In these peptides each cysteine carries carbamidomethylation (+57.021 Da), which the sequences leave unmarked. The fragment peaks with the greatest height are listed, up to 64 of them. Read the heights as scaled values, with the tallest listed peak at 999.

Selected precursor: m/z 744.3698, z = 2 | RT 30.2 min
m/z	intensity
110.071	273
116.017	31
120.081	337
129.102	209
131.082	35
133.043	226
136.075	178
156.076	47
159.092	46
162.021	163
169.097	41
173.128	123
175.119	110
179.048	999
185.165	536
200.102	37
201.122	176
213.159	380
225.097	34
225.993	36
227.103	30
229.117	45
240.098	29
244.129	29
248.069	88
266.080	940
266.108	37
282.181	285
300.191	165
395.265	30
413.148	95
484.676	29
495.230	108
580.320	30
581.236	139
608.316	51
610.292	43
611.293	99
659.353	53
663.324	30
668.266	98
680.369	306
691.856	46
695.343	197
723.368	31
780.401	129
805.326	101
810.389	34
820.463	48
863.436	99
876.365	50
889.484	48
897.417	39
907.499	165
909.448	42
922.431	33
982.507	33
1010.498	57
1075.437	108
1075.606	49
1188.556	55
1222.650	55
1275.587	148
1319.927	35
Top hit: VLSIAQAHSPAFSC
Conf.: 99%
Next best: -
Calculated mass: 1486.7238 Da; Mass error: +0.8 ppm; Cleavages seen: 9 of 13; Observed mass: 1486.725 Da
Peak assignments:
ion	m/z
y1	179.048
y2	266.080
a2	185.165
b2	213.159
immonium F	120.081
b3-H2O	282.181
immonium H	110.071
immonium C(cam)	133.043
internal-LS	201.122
b9	907.499
b3	300.191
y12	1275.587
y5	581.236
internal-LS-CO	173.128
y7	805.326
y6	668.266
y3	413.148
y2-H2O	248.069
y11	1188.556
b12	1222.650
y8	876.365
b9-H2O	889.484
b8	820.463
internal-PA	169.097
internal-AQ	200.102
internal-HS	225.097
b4-H2O	395.265

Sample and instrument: The material is from Homo sapiens. Recorded for this sample: material: urine; clinical group: healthy; extract: protein fraction (ultrafiltration retentate, digested); fraction: fraction 6; method: LC-MS/MS, Q Exactive. Spectra were acquired by HCD fragmentation.